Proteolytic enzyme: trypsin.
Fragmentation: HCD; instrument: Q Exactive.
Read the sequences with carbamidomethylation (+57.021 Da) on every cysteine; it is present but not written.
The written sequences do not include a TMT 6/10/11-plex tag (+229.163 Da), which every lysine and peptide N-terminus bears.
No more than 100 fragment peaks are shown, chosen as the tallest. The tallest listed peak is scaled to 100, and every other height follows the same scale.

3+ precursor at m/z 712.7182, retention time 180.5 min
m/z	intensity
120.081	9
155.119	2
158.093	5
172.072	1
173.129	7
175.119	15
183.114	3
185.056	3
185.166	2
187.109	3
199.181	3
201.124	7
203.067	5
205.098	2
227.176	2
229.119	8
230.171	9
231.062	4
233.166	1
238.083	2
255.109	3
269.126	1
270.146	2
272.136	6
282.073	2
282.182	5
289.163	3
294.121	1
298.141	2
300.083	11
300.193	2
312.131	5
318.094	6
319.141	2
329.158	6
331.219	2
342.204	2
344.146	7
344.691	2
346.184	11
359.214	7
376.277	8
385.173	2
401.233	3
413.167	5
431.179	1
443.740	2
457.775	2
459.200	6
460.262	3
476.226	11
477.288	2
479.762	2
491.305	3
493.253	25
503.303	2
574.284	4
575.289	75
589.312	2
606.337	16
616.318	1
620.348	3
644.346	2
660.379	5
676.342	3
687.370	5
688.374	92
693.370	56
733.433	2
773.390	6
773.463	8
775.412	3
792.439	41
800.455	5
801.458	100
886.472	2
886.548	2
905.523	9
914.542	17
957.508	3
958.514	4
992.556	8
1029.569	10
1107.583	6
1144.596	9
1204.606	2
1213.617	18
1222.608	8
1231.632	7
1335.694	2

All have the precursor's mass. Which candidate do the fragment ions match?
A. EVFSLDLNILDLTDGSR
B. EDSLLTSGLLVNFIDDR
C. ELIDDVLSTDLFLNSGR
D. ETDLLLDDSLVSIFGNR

Best fit: D
Matching the b and y ions to the spectrum gives 2 for A, 2 for B, 3 for C and 21 for D.

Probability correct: 99%
Matched peaks:
120.081 imm. F
158.093 y1-NH3
172.072 int GN
173.129 int SL-CO
175.119 y1
183.114 int SL-H2O
185.056 int DS-H2O
187.109 int VS
199.181 int LL-CO
201.124 int SL
203.067 int DS
205.098 int FG
227.176 int LL
229.119 int DL
230.171 intact tag
231.062 int DD
272.136 y2-NH3
282.182 int SLV-H2O
289.163 y2
300.083 int DDS-H2O
300.193 int SLV
318.094 int DDS
319.141 int FGN
329.158 y3-NH3
331.219 a1
342.204 int DLL
344.146 int LDD
346.184 y3
359.214 b1
431.179 int LDDS
460.262 b2
476.226 y4-NH3
493.253 y4
575.289 b3
589.312 y5-NH3
606.337 y5
660.379 a4
676.342 y6-NH3
688.374 b4
693.370 y6
773.463 a5
775.412 y7-NH3
792.439 y7
801.458 b5
886.548 a6
905.523 y8
914.542 b6
992.556 y9
1029.569 b7
1107.583 y10
1144.596 b8
1204.606 y11-H2O
1213.617 b9-H2O
1222.608 y11
1231.632 b9
1335.694 y12